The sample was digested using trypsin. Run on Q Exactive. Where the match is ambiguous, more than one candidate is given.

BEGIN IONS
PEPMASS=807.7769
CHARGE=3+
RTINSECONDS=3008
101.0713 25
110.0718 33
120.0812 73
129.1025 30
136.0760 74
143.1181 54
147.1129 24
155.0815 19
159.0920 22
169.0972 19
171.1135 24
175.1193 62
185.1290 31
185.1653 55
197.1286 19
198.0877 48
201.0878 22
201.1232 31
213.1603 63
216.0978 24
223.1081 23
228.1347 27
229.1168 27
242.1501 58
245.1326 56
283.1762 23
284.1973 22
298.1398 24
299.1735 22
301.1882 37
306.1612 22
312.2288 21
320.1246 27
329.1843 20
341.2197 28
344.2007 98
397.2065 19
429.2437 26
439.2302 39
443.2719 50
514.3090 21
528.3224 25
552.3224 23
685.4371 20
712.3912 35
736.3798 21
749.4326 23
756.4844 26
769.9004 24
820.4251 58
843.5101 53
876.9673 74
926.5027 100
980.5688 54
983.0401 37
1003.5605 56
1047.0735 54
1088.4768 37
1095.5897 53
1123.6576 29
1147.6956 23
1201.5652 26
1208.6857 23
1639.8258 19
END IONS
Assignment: GTGIGAIVLTDSQIDHSAGLLNLR
Assignment confidence: almost certain
Modified residues: none; Calculated mass: 2420.3023 Da; Error: +2.7 ppm; Matched intensity: 47%; Backbone bonds with an ion: 15 of 23; Neutral mass: 2420.309 Da
Ion assignments: imm. Q at 101.07; imm. H at 110.07; y1 at 175.12; b3-H2O at 198.09; b3 at 216.10; GIG internal at 228.13; IGA internal at 242.15; AIV internal at 284.20; GIGA internal at 299.17; a4 at 301.19; b4 at 329.18; LLN internal at 341.22; b6-H2O at 439.23; b7-H2O at 552.32; y6 at 685.44; y13^2 at 712.39; y7 at 756.48; y14^2 at 769.90; y15^2 at 820.43; y8 at 843.51; y16^2 at 876.97; y17^2 at 926.50; y9 at 980.57; y18^2 at 983.04; y20^2 at 1047.07; y10 at 1095.59; y11 at 1208.69; y15 at 1639.83